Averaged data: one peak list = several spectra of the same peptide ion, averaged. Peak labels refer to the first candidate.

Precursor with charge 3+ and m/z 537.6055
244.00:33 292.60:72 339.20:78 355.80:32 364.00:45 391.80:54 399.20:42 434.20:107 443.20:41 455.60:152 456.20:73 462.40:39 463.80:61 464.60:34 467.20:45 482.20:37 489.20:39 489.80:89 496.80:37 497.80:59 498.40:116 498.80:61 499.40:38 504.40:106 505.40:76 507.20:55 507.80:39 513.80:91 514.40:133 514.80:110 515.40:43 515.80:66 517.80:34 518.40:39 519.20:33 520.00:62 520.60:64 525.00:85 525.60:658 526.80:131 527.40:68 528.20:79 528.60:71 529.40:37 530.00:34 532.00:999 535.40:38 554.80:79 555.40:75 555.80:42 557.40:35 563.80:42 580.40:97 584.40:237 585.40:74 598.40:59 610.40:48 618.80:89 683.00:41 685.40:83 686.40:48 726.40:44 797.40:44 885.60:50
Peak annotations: precursor-H2O+++ 532.00, y6+ 584.40, b9++ 514.40, y10-H2O++ 498.40, y9-H2O++ 434.20, b5-H2O+ 580.40, y12-H2O++ 618.80, y7+ 685.40, y6+ isotope 585.40, y7+ isotope 686.40, b6+ 726.40
Likeliest peptide: EVQQLQAETPADGPK
P(correct): 99%
Modifications: none | Monoisotopic mass: 1609.7948 Da | Bond coverage: 3 of 14 | Residues the ladder does not order: E1-Q6, A7-E8, P10-K15

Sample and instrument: The sample analysed here came from Danio rerio. Peptides were fragmented with CID. Fragment tolerance: 0.5 m/z.